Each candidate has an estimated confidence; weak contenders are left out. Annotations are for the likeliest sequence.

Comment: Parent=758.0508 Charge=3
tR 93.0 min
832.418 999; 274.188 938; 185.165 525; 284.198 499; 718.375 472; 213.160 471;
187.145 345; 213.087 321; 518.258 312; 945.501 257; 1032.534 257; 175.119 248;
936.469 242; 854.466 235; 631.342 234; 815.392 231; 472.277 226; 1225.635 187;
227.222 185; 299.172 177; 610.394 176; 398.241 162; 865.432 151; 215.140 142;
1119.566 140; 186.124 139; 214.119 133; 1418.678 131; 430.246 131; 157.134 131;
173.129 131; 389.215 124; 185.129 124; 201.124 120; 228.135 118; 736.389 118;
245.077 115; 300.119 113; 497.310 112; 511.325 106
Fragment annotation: 175.119 y1, 274.188 y2, 389.215 y3, 518.258 y4, 631.342 y5, 718.375 y6, 832.418 y7, 945.501 y8, 1032.534 y9, 1119.566 y10, 1418.678 y13, 213.160 b2, 284.198 b3, 511.325 b5, 610.394 b6, 854.466 b8, 815.392 y7-17, 185.165 a2, 157.134 internal IA-28, 173.129 internal SL-28, 185.129 internal IA, 186.124 internal NV-28, 201.124 internal SL, 213.087 internal DP, 214.119 internal NV, 228.135 internal IN, 245.077 internal ED, 299.172 internal AIN, 300.119 internal PDS, 398.241 internal AINV
Peptide: VIAINVEDPDSSSLNSIEDVR
Assignment confidence: 0.99
PTMs: none
Molecular formula: C95H158N26O38
Calculated monoisotopic mass: 2271.1230 Da
Share of listed intensity explained: 82%
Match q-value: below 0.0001
From protein: inorganic diphosphatase (ppa2, A0A0R4IRJ2)
Position in protein: 209-229
Neutral mass: 2271.131 Da

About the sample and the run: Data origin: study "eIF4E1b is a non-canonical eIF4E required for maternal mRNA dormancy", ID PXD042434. The specimen is from Danio rerio. Digest: trypsin. Fragmentation method: HCD.